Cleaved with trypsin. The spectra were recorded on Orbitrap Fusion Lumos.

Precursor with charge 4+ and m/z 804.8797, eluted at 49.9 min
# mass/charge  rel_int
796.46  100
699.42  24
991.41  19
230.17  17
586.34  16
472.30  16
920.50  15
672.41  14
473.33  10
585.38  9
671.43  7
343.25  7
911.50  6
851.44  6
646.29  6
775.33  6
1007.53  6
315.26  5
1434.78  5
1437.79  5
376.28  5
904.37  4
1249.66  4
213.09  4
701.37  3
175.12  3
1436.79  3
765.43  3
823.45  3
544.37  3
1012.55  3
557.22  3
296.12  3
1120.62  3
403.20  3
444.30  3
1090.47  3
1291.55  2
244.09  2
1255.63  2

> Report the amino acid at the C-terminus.
Arginine, written R.

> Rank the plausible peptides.
(tmt)-LENLPDTQDQQTVDVNSVSEENENNR
Reliability: 0.99

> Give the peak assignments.
* 175.12 = y1
* 230.17 = whole tag
* 315.26 = a1
* 343.25 = b1
* 403.20 = y3
* 444.30 = a2
* 472.30 = b2
* 557.22 = internal PDTQD
* 586.34 = b3
* 646.29 = y5
* 671.43 = a4
* 699.42 = b4
* 775.33 = y6
* 904.37 = y7
* 911.50 = b6
* 991.41 = y8
* 1012.55 = b7
* 1090.47 = y9
* 1255.63 = b9
* 1291.55 = y11

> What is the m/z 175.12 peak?
What appears at m/z 175.12 is y1, namely the last residue (R), charge 1+.

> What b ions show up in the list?
b1, b2, b3, b4, b6, b7 and b9.